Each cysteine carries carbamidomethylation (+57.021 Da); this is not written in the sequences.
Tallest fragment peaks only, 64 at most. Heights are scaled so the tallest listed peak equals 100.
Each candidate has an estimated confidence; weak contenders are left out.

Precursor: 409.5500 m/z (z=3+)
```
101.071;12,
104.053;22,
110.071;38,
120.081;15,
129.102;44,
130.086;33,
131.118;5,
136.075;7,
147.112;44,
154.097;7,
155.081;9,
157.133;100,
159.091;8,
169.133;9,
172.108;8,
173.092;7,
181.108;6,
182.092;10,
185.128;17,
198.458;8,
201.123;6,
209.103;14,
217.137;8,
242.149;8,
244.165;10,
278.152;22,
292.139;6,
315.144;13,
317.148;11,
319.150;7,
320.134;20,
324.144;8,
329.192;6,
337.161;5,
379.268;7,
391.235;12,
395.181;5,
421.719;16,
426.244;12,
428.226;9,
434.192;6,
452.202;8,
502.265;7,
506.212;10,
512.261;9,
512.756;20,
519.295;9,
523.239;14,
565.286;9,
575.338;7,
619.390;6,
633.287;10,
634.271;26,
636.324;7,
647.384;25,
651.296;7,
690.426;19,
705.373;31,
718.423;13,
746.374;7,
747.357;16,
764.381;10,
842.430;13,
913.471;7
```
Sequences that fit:
- ALQ[+0.9840]AHWQLMK [0.90]
- ALQAHWQLMK at M+1 [0.05]
The extra dalton could be deamidation or an isotope peak.
PTMs: deamidation on Q3 | Matched intensity: 58% | Backbone bonds with an ion: 8 of 9 | Protein match: Microspherule protein 1 (MCRS1, Q96EZ8)
Identified fragments, assuming the first: 157.133 a2; 147.112 y1; 129.102 y1-H2O; 110.071 immonium H; 130.086 y1-NH3; 705.373 y5; 278.152 y2; 104.053 immonium M; 185.128 b2; 421.719 y6^2+; 209.103 AH internal; 523.239 AHWQ internal; 315.144 WQ internal; 842.430 y6; 391.235 y3; 101.071 immonium Q; 565.286 HWQL internal; 519.295 y4; 428.226 WQL internal; 159.091 immonium W; 324.144 HW internal; 452.202 HWQ internal; 242.149 QL internal; 502.265 y4-NH3; 913.471 y7; 181.108 AH-CO internal; 395.181 AHW internal

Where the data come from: The sample was obtained from Homo sapiens. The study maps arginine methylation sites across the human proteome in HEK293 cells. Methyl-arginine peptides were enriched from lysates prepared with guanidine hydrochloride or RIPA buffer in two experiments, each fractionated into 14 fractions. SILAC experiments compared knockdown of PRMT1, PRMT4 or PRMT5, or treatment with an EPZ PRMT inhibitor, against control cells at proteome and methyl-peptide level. Sample details: strain: HEK293; material: cells; extract: total proteome; method: SILAC labelling; fraction: 04. The digest was prepared with trypsin. MS2 fragmentation method: HCD.